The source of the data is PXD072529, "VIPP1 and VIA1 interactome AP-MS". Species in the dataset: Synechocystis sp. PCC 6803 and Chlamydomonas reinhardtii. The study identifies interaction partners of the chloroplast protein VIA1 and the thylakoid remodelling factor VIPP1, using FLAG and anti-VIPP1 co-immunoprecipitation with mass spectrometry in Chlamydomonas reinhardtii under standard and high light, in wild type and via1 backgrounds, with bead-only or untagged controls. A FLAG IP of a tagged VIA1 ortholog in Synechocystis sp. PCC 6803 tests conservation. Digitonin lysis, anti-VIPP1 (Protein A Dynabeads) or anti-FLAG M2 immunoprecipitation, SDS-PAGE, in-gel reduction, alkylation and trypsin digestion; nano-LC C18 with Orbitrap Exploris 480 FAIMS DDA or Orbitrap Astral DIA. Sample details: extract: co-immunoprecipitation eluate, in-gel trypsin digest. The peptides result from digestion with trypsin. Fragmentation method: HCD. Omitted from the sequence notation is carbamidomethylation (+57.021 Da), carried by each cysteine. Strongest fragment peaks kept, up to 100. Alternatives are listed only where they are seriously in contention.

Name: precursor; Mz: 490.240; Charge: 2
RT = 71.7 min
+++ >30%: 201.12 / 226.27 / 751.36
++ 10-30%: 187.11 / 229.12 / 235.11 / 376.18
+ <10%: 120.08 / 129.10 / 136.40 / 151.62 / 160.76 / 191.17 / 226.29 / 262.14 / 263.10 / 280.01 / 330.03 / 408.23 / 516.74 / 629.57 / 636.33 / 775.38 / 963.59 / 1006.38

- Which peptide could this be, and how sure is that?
  DIDFINDK
Confidence: 98%

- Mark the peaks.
  imm. F at 120.08 | y1-18 at 129.10 | a2 at 201.12 | b2 at 229.12 | int DF-28 at 235.11 | y2 at 262.14 | int DF at 263.10 | y3 at 376.18 | y5 at 636.33 | y6 at 751.36

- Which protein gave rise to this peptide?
  Inosine-5'-monophosphate dehydrogenase (CHLRE_14g614300v5, A8JAP7, Chlamydomonas reinhardtii), residues 157 to 164.